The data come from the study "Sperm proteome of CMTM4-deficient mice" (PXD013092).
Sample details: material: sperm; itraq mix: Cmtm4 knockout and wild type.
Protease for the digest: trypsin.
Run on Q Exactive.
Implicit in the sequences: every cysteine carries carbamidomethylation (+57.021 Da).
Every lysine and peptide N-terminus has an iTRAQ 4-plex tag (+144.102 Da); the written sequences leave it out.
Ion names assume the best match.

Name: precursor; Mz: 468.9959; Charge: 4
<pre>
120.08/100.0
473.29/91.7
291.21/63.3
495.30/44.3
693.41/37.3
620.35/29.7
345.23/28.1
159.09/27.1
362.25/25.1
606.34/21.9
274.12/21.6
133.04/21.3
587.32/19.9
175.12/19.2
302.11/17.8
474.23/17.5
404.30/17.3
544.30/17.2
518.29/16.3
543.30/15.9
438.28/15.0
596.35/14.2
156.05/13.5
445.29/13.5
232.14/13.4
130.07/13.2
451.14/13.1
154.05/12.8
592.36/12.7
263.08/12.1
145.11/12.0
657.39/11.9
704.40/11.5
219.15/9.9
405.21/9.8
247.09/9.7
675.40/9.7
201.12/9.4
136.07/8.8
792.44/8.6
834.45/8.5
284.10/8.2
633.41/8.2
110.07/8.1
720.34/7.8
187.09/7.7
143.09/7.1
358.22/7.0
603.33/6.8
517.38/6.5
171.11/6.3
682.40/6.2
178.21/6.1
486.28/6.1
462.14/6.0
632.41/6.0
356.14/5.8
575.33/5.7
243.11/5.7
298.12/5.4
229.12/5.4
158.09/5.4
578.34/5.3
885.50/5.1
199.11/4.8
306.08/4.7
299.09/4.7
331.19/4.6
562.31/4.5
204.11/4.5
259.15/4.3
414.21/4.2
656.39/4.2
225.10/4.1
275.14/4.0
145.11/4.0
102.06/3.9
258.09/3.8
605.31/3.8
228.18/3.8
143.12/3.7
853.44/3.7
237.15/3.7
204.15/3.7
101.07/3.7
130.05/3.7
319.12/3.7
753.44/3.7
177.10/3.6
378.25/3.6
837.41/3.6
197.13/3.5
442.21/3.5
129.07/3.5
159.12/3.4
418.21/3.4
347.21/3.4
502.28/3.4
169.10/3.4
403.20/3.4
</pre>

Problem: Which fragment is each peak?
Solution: 101.07 [immonium Q]; 120.08 [immonium F]; 133.04 [immonium C(cam)]; 145.11 [intact tag]; 159.09 [immonium W]; 171.11 [internal PT-CO]; 199.11 [internal PT]; 204.15 [a1]; 232.14 [b1]; 258.09 [internal CP]; 274.12 [internal DW-CO]; 291.21 [y1]; 302.11 [internal DW]; 345.23 [b2]; 347.21 [y5++]; 418.21 [y6-H2O++]; 438.28 [y2]; 445.29 [a3]; 462.14 [internal DWC]; 473.29 [b3]; 495.30 [y3]; 578.34 [y4-H2O]; 592.36 [a4]; 596.35 [y4]; 603.33 [b4-NH3]; 620.35 [b4]; 675.40 [y5-H2O]; 693.41 [y5]; 834.45 [b6]; 853.44 [y6]

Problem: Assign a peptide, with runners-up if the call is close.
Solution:
* SIQFVDWCPTGFK [99%]

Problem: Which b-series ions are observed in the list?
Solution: b1, b2, b3, b4 and b6.

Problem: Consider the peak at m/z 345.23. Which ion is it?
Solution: m/z 345.23 corresponds to b2, i.e. the first 2 residues (SI), charge 1+.

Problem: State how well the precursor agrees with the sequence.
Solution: Error in ppm: +3.3 (calculated m/z 468.9944).

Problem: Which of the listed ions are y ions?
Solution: y1, y2, y3, y4, y5 and y6.